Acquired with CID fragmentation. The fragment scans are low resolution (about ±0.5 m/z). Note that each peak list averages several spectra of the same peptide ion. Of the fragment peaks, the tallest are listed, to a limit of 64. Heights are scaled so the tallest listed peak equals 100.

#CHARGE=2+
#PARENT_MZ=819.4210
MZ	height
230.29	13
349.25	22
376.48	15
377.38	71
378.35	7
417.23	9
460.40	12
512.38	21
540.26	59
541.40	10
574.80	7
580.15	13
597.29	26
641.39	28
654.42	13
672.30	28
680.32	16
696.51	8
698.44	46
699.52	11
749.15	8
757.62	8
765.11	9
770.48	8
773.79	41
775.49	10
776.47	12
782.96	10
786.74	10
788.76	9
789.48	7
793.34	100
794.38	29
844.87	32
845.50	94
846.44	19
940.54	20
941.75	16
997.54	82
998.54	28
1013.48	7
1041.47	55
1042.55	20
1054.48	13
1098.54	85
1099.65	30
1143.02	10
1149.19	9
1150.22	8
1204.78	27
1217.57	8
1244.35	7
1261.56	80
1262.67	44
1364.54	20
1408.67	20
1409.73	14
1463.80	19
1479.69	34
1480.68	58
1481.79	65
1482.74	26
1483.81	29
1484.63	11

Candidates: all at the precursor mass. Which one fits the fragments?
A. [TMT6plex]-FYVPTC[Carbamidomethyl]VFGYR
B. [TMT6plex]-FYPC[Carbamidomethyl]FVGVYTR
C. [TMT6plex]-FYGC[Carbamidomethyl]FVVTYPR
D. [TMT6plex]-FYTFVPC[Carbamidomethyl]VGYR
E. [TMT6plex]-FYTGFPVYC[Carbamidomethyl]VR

E, sequence [TMT6plex]-FYTGFPVYC[Carbamidomethyl]VR.

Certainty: very high
Peak identities:
y4	597.29
y5	696.51
y6	793.34
y7	940.54
y8	997.54
y9	1098.54
y10	1261.56
b1	377.38
b2	540.26
b3	641.39
b4	698.44
b5	845.50
b7	1041.47
b8	1204.78
b9	1364.54
b10	1463.80
y3-17	417.23
y6-17	776.47
b4-18	680.32
a1	349.25
a2	512.38
a7	1013.48
b1 M+1	378.35
b2 M+1	541.40
b4 M+1	699.52
y6 M+1	794.38
b5 M+1	846.44
y8 M+1	998.54
b7 M+1	1042.55
y9 M+1	1099.65
y10 M+1	1262.67